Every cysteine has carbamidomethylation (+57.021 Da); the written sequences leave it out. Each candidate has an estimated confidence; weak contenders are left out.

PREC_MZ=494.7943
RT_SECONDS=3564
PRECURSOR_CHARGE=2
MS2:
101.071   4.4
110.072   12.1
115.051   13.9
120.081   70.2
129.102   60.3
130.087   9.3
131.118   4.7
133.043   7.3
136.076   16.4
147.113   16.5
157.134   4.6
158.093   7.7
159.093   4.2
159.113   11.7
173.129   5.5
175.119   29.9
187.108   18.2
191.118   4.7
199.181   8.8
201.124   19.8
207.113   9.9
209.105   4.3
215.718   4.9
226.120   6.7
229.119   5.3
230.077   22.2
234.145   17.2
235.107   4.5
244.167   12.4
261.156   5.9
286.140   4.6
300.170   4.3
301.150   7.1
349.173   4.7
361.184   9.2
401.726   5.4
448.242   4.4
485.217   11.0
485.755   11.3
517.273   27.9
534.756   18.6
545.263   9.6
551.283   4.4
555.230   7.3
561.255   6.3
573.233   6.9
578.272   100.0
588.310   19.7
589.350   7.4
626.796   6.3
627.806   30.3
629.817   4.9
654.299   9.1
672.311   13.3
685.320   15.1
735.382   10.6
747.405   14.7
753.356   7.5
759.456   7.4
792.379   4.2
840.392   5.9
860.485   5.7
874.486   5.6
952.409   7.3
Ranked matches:
- KIWLVDSK (confidence 90%)
Mods: none
Elemental formula: C47H77N11O12
Theoretical neutral mass: 987.5753 Da
Precursor mass error: -1.3 ppm
Matched intensity: 16%
Backbone bonds with an ion: 6 of 7
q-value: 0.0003
From protein: NADP-dependent malic enzyme (Me1, P06801)
Protein positions: 330-337
Protein's organism: Mus musculus
Observed mass: 987.574 Da
Order not shown by the fragments: W3-L4
Fragment assignments: 147.113 -> y1 +K | 234.145 -> y2 +S | 349.173 -> y3 +D | 448.242 -> y4 +V | 747.405 -> y6 +WL | 860.485 -> y7 +I | 129.102 -> y1-H2O | 130.087 -> y1-NH3 | 159.093 -> imm. W

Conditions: The sample derives from Mus musculus. Conditions of this sample: genotype: wild type; health: healthy. Proteolysis: trypsin. MS instrument: Q Exactive HF-X | fragmentation: HCD.